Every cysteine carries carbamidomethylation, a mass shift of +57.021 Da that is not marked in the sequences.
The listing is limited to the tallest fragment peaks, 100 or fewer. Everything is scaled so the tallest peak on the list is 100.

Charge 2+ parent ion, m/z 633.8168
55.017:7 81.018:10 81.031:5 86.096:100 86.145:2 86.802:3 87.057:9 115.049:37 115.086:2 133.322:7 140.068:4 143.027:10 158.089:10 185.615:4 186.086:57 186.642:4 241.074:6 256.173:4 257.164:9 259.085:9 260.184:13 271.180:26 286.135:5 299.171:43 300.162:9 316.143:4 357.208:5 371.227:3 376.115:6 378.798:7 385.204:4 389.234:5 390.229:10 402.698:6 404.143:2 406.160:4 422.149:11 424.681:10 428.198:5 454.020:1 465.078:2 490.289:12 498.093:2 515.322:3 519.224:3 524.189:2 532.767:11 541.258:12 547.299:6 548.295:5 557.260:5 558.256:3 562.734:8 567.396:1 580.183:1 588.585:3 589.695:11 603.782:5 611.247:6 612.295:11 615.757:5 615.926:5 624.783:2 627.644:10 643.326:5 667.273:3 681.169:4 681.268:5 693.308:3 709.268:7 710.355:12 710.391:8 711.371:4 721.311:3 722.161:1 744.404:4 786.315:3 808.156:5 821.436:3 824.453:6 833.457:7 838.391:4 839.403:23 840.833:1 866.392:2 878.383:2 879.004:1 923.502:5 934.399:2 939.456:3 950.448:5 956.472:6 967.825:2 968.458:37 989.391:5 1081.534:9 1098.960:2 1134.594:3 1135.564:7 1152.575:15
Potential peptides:
  [+43.0058]-AAIEEYGTELK	high, 90%
Mods: carbamylation on the N-terminus | Mass error: +4.0 ppm | Intensity explained: 52% | Backbone bonds with an ion: 8 of 10 | Protein: ABC transporter substrate-binding protein (oppA, I3R270) | Taxon: Haloferax mediterranei | Measured neutral mass: 1265.619 Da | Residues the ladder does not order: E9-K11
Ions assigned: 86.10 [imm L/I]; 186.09 [b2]; 299.17 [b3]; 115.05 [b1]; 968.46 [y8]; 271.18 [a3]; 839.40 [y7]; 1152.58 [y10]; 710.36 [y6]; 490.29 [y4]; 532.77 [y9-NH3^2]; 158.09 [a2]; 1081.53 [y9]; 87.06 [a1]; 1135.56 [y10-NH3]; 547.30 [y5]; 557.26 [b5]; 950.45 [y8-H2O]; 389.23 [y3]; 371.23 [y3-H2O]; 878.38 [b8]

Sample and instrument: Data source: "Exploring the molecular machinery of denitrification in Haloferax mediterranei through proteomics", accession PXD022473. The material is from Haloferax mediterranei ATCC 33500. Sample conditions: strain: R-4 (ATCC 33500); material: membrane fraction (detergent micelles); genotype: wild type; treatment: anaerobic with 50 mM nitrate (denitrifying); time: 6 days anaerobic incubation; medium: 20% salt water with 0.5% yeast extract; extract: Triton X-100 solubilised membrane proteins; method: reversed-phase peptide LC, positive ESI QTOF, Auto MS/MS. Peptides were produced with trypsin as the protease. Fragmentation: CID.